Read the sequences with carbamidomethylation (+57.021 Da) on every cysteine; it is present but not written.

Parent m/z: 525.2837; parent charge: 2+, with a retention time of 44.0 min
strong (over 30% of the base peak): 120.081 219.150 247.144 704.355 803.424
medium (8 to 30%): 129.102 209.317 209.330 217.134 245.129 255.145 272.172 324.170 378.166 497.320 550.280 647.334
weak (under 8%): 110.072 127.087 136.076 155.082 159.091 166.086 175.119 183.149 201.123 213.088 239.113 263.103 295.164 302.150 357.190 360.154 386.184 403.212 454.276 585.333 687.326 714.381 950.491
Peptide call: VFVGPFMPR (high)
Intensity explained: 79% | Backbone bonds with an ion: 8 of 8 | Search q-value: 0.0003 | Precursor neutral mass: 1048.553 Da | Order not shown by the fragments: none
Identified fragments: 120.08 -> imm(F), 219.15 -> a2, 704.36 -> y6, 803.42 -> y7, 247.14 -> b2, 647.33 -> y5, 255.15 -> y2-NH3, 272.17 -> y2, 324.17 -> y5++, 550.28 -> y4, 217.13 -> int PF-CO, 245.13 -> int PF, 403.21 -> y3, 302.15 -> int GPF, 155.08 -> int GP, 175.12 -> y1, 950.49 -> y8, 386.18 -> y3-NH3, 127.09 -> int GP-CO, 687.33 -> y6-NH3

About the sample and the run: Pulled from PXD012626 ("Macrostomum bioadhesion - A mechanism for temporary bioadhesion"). Sample species: Macrostomum lignano. Recorded for this sample: strain: DV1. The proteins were cleaved with trypsin. The peptide ions were fragmented by HCD; the mass spectrometer was Q Exactive.